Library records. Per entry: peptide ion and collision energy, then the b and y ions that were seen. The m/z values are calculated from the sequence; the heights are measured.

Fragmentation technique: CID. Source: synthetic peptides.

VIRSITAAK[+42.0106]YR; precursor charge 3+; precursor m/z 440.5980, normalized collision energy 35
175.119	6	y1
185.134	6	b3++
213.160	6	b2
254.648	10	y3++
285.192	7	b5++
290.166	48	y4++
325.685	70	y5++
335.716	45	b6++
338.182	75	y2
369.261	4	b3
371.235	50	b7++
376.208	45	y6++
406.753	47	b8++
432.751	2	y7++
456.293	2	b4
476.267	2	y8++
491.806	33	b9++
508.288	91	y3
554.317	43	y9++
569.377	30	b5
573.338	7	b10++
579.325	100	y4
610.859	7	y10++
650.362	63	y5
670.425	36	b6
741.462	22	b7
751.410	17	y6
812.499	6	b8

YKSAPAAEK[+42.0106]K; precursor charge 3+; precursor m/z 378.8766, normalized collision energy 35
147.113	2	y1
159.113	2	y2++
223.634	4	y3++
259.153	70	y4++
274.147	27	b5++
292.166	6	b2
294.671	2	y5++
309.666	77	b6++
317.218	23	y2
343.198	34	y6++
345.184	57	b7++
409.706	6	b8++
422.232	3	y8++
446.261	81	y3
450.235	13	b4
486.280	18	y9++
494.759	3	b9++
517.298	100	y4
547.287	4	b5
588.335	23	y5
618.325	37	b6
685.388	1	y6
689.362	5	b7

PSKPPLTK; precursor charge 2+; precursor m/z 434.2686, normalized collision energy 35
147.113	6	y1
185.092	16	b2
229.652	2	y4++
248.160	6	y2
278.179	1	y5++
310.692	3	b6++
313.187	18	b3
342.226	10	y6++
361.245	4	y3
385.742	14	y7++
410.240	8	b4
458.297	4	y4
507.293	2	b5
555.350	100	y5
620.377	7	b6
683.445	23	y6
721.424	11	b7
770.477	22	y7

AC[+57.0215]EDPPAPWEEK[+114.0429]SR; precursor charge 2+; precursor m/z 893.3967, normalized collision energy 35
476.145	2	b4
504.289	1	y3
523.257	1	y7++
607.302	1	y9++
633.331	2	y4
655.828	100	y10++
713.341	2	y11++
741.287	13	b7
762.374	2	y5
777.863	1	y12++
1024.419	1	b9
1045.506	20	y7
1116.543	1	y8
1213.596	4	y9
1310.649	10	y10

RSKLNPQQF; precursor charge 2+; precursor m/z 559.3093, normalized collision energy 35
166.086	2	y1
244.140	2	b2
294.145	14	y2
372.235	6	b3
412.741	16	b7++
422.203	2	y3
437.743	1	y7++
476.770	100	b8++
481.259	3	y8++
485.319	45	b4
519.256	51	y4
599.362	81	b5
633.299	9	y5
696.415	5	b6
746.383	4	y6
824.474	51	b7
874.478	2	y7
952.532	2	b8
961.510	2	y8

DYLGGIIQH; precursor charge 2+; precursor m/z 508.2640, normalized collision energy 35
156.077	9	y1
279.098	58	b2
284.135	3	y2
369.219	16	y7++
392.182	41	b3
397.219	30	y3
449.203	17	b4
450.751	5	y8++
567.325	23	y5
619.309	19	b6
624.346	100	y6
732.393	6	b7
737.430	60	y7
860.451	8	b8

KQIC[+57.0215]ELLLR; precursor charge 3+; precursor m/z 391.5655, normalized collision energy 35
175.119	8	y1
201.147	6	y3++
257.689	12	y4++
265.641	5	b4++
288.203	53	y2
322.211	12	y5++
330.163	21	b5++
370.245	14	b3
386.705	2	b6++
401.287	100	y3
402.226	31	y6++
443.247	39	b7++
458.768	3	y7++
499.789	6	b8++
514.371	22	y4
522.797	3	y8++
530.276	6	b4
643.414	7	y5
659.318	36	b5
772.402	13	b6

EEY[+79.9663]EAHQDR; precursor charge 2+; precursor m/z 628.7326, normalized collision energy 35
259.092	5	b2
290.146	33	y2
418.204	62	y3
484.163	58	b7++
499.690	100	y7++
502.122	10	b3
541.677	49	b8++
555.263	70	y4
564.211	75	y8++
702.202	10	b5
755.343	25	y6
967.319	30	b7
998.373	7	y7
1082.346	33	b8
1127.415	5	y8